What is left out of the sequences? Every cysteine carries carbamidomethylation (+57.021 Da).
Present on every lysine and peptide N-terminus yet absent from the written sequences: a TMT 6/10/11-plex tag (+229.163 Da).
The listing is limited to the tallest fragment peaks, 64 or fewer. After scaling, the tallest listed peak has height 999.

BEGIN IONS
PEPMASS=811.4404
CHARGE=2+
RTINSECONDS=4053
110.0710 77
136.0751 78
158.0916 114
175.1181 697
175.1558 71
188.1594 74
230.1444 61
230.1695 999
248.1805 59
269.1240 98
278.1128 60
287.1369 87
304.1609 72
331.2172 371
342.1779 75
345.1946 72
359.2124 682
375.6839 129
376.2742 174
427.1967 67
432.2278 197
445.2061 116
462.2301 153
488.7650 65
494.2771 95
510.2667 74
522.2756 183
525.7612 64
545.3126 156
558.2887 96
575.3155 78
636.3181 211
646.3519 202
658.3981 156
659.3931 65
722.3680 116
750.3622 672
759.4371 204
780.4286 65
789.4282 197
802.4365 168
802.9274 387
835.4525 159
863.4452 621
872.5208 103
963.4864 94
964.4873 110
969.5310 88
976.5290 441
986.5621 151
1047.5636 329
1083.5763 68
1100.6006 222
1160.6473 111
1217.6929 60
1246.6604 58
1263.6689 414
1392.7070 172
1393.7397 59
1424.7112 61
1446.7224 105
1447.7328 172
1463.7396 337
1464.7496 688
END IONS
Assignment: EYNNLLALGTER
Confidence: very strong
Chemical formula: C68[13C]4H117N18[15N]O23; Intensity explained: 69%; Backbone bonds with an ion: 10 of 11; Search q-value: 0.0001; Order not shown by the fragments: G9-T10
Fragment annotation:
Y immonium 136.0751
y1-NH3 158.0916
y1 175.1181
intact tag 230.1695
internal YN 278.1128
y2-NH3 287.1369
y2 304.1609
a1 331.2172
internal NNL 342.1779
b1 359.2124
y4-NH3 445.2061
y4 462.2301
a2 494.2771
b2 522.2756
y5-NH3 558.2887
y5 575.3155
b3 636.3181
y6 646.3519
a4 722.3680
b4 750.3622
y7 759.4371
precursor-H2O 2+ 802.4365
precursor-NH3 2+ 802.9274
a5 835.4525
b5 863.4452
y8 872.5208
y9-NH3 969.5310
b6 976.5290
y9 986.5621
b7 1047.5636
y10-NH3 1083.5763
y10 1100.6006
b8 1160.6473
y11 1263.6689

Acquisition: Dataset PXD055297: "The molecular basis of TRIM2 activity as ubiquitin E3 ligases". Species in the dataset: Homo sapiens and Mus musculus. Experimental condition: method: TMT isobaric labelling, high pH reversed-phase fractionation, nanoLC-MS/MS DDA; fraction: fraction 11. Digestion was done with trypsin. Note that fragmentation was by HCD.